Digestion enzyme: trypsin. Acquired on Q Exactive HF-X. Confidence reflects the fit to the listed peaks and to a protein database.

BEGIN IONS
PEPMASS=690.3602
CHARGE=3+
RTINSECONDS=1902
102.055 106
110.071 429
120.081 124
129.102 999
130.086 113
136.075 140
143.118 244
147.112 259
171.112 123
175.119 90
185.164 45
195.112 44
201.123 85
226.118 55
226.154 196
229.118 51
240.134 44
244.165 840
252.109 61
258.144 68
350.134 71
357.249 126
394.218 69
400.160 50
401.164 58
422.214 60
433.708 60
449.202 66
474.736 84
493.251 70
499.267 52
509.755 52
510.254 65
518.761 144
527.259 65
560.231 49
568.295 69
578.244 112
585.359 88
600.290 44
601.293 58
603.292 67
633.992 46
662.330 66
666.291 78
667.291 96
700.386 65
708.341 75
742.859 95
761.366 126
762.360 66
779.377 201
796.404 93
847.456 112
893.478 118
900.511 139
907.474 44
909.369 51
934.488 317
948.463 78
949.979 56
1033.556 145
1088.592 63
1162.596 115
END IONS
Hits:
1. AVNHANTAKEVSFDVELPK: very high
Mods: none
Molecular formula: C91H145N25O30
Intensity explained: 76%
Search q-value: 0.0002
Peak identities:
102.055 E immonium
110.071 H immonium
120.081 F immonium
129.102 y1-H2O
130.086 y1-NH3
143.118 a2
147.112 y1
171.112 b2
201.123 internal EV-CO
226.154 y2-H2O
229.118 internal EV
240.134 internal KE-H2O
244.165 y2
252.109 internal NH
258.144 internal KE
350.134 internal SFD
357.249 y3
394.218 a4
422.214 b4
449.202 internal VSFD
493.251 b5
509.755 b10-H2O++
510.254 b10-H2O++ isotope
518.761 b10++
568.295 b11++
585.359 y5
603.292 b12-NH3++
700.386 y6
708.341 b7
742.859 b14++
761.366 b8-H2O
779.377 b8
847.456 y7
907.474 b9
934.488 y8
949.979 y17++
1033.556 y9
1162.596 y10